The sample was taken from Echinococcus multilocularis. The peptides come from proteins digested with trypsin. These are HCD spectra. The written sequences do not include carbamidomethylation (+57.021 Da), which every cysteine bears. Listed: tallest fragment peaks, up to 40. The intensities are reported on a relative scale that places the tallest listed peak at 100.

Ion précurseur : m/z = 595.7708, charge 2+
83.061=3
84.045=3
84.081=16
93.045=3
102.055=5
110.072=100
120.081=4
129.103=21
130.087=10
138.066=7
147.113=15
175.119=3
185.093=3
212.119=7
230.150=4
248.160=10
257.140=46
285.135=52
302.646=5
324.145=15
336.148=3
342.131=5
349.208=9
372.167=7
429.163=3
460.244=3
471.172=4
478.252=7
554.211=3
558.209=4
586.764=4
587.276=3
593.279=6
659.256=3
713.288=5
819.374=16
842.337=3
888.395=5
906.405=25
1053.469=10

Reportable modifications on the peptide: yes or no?
No modifications to list.

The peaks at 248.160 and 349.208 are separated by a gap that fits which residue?
The separation is 101.048, consistent with threonine (T) at residue mass 101.048.

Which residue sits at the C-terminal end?
K (lysine).

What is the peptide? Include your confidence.
  HFSPEDETTK	very strong, 99%

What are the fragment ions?
* 147.113 = y1 +K
* 248.160 = y2 +T
* 349.208 = y3 +T
* 478.252 = y4 +E
* 593.279 = y5 +D
* 819.374 = y7 +PE
* 906.405 = y8 +S
* 1053.469 = y9 +F
* 285.135 = b2 +HF
* 372.167 = b3 +S
* 713.288 = b6 +PED
* 842.337 = b7 +E
* 129.103 = y1-H2O
* 130.087 = y1-NH3
* 230.150 = y2-H2O
* 460.244 = y4-H2O
* 888.395 = y8-H2O
* 257.140 = a2
* 586.764 = precursor-H2O++
* 185.093 = internal SP
* 342.131 = internal PED
* 429.163 = internal SPED
* 471.172 = internal PEDE
* 84.045 = imm. E-H2O
* 84.081 = imm. K-NH3
* 102.055 = imm. E
* 110.072 = imm. H
* 120.081 = imm. F